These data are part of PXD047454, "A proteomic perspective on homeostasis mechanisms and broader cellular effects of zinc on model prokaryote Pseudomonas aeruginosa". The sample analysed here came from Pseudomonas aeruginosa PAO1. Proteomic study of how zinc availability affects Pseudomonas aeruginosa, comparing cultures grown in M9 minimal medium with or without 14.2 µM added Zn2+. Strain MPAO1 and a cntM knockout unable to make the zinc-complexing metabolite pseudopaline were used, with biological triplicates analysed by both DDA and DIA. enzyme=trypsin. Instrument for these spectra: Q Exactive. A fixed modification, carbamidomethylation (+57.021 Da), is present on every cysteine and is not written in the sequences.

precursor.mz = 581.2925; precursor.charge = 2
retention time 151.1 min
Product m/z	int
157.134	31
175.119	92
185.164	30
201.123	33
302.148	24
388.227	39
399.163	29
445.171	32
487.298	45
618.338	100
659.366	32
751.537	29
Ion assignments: 175.119 = y1 +R, 388.227 = y4 +AAA, 487.298 = y5 +V, 618.338 = y6 +M, 445.171 = b4, 302.148 = a3
Candidate: (-17.03)-QAFDVMVAAAR (90%)
Molecular formula: C51H80N14O15S; Protein: Cell division protein ZipA (zipA, Q9I3I5); Protein positions: 237-247; Organism: Pseudomonas aeruginosa; Measured neutral mass: 1160.570 Da; Order not shown by the fragments: Q1-D4